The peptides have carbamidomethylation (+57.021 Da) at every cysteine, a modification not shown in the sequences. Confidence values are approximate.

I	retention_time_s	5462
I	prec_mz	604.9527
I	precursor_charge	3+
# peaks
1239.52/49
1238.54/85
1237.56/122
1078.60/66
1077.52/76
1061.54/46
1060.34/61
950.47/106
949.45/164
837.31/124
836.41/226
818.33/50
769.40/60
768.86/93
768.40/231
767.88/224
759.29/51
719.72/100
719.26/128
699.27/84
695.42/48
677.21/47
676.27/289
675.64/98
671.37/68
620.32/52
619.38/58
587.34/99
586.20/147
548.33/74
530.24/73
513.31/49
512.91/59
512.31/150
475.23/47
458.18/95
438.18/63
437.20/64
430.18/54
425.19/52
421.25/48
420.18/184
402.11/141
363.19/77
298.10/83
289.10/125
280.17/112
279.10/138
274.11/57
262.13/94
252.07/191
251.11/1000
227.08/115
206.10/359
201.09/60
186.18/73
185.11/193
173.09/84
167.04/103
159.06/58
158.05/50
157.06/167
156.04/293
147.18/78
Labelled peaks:
m/z 147.18: y1
m/z 262.13: y2
m/z 363.19: y3
m/z 420.18: y4
m/z 548.33: y5
m/z 836.41: y8
m/z 949.45: y9
m/z 475.23: y9²⁺
m/z 1077.52: y10
m/z 1237.56: y11
m/z 619.38: y11²⁺
m/z 675.64: y12²⁺
m/z 719.72: y13²⁺
m/z 512.31: y14³⁺
m/z 279.10: b2
m/z 402.11: y4-H2O
m/z 818.33: y8-H2O
m/z 251.11: a2
m/z 421.25: y4 isotope
m/z 837.31: y8 isotope
m/z 950.47: y9 isotope
m/z 1238.54: y11 isotope
Best candidate: MFPSLCQLCAGKGTDK
Est. probability: 99%
Modified residues: only the fixed ones
Share of listed intensity explained: 42%
Protein match: Inhibitor of carbonic anhydrase (Inhca, Q9DBD0)

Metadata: Sample source (organism): Mus musculus. The protease here was trypsin. Fragment m/z values are accurate only to about 0.5.